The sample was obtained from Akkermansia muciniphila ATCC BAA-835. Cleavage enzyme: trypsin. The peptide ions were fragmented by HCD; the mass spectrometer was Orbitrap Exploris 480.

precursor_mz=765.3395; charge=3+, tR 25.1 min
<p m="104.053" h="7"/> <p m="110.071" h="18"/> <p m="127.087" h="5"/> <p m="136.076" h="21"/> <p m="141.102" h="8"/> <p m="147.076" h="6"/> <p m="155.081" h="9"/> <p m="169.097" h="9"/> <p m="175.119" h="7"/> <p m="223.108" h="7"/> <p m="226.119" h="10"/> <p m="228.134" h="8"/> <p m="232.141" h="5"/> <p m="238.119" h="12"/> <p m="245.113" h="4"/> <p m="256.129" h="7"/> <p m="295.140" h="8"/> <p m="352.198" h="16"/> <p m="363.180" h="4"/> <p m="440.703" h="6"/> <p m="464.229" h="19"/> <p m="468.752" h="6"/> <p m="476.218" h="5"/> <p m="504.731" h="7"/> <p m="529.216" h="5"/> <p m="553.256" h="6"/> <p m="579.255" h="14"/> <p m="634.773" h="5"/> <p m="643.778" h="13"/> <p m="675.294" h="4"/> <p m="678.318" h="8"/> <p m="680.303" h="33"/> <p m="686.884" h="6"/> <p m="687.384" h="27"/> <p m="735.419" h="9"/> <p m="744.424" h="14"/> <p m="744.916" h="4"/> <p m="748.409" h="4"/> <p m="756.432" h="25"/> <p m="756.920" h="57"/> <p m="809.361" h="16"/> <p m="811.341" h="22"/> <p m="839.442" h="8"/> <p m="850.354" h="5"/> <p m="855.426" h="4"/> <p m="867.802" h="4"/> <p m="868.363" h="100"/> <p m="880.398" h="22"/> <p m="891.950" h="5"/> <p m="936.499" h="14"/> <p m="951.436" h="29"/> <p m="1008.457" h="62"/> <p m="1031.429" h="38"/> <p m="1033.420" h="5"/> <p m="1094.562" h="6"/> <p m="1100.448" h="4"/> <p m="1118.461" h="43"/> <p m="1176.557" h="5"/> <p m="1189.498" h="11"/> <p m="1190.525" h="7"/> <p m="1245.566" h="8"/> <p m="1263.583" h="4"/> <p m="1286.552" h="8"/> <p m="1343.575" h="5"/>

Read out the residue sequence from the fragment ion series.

The precursor has m/z 765.3395 and charge 3+, which gives a neutral mass of 2292.997 Da.

y series, C-terminal end first, starting from the mass of water plus a proton (19.018):
y1 175.119: +156.101 = R
y2 232.141: +57.022 = G
y3 363.180: +131.039 = M
y4 464.229: +101.049 = T
y5 579.255: +115.026 = D
y6 680.303: +101.048 = T
y7 811.341: +131.038 = M
y8 868.363: +57.022 = G
y9 1031.429: +163.066 = Y
y10 1118.461: +87.032 = S
y11 1189.498: +71.037 = A
y12 1286.552: +97.054 = P
y13 1343.575: +57.023 = G
Mass difference, last y ion to MH+: 950.43 = an open gap

The b series is read from the N-terminus and starts from a proton (1.007):
b 352.198: +351.191 = an open gap
b 678.318: +326.120 = a gap consistent with Y + Y
b 809.361: +131.043 = M
b 880.398: +71.037 = A
b 951.436: +71.038 = A
b 1008.457: +57.021 = G
b 1176.557: +168.100 = a gap that could be A + P
b 1263.583: +87.026 = S

These steps get as far as <gap 351.191><gap 326.120>MAAGPASYGMTDTMGR, leaving the gaps open.

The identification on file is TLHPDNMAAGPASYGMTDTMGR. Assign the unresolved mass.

351.191 = TLH (calculated 351.191)
326.120 = PDN (calculated 326.123)
Whole peptide: calculated 2292.993 Da, measured 2292.997.

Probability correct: 99%
Peak identities: 175.119 [y1]; 232.141 [y2]; 363.180 [y3]; 464.229 [y4]; 579.255 [y5]; 680.303 [y6]; 811.341 [y7]; 868.363 [y8]; 1031.429 [y9]; 1118.461 [y10]; 1189.498 [y11]; 1286.552 [y12]; 643.778 [y12^2+]; 1343.575 [y13]; 352.198 [b3]; 678.318 [b6]; 809.361 [b7]; 880.398 [b8]; 440.703 [b8^2+]; 951.436 [b9]; 476.218 [b9^2+]; 1008.457 [b10]; 504.731 [b10^2+]; 553.256 [b11^2+]; 1176.557 [b12]; 1263.583 [b13]; 850.354 [y8-18]; 1100.448 [y10-18]; 634.773 [y12-18^2+]; 1245.566 [b13-18]; 127.087 [int(GP-28)]; 141.102 [int(PA-28)]; 155.081 [int(GP)]; 169.097 [int(PA)]; 226.119 [int(AGP)]; 238.119 [int(PAS-18)]; 256.129 [int(PAS)]; 104.053 [Imm-M]; 110.071 [Imm-H]; 136.076 [Imm-Y]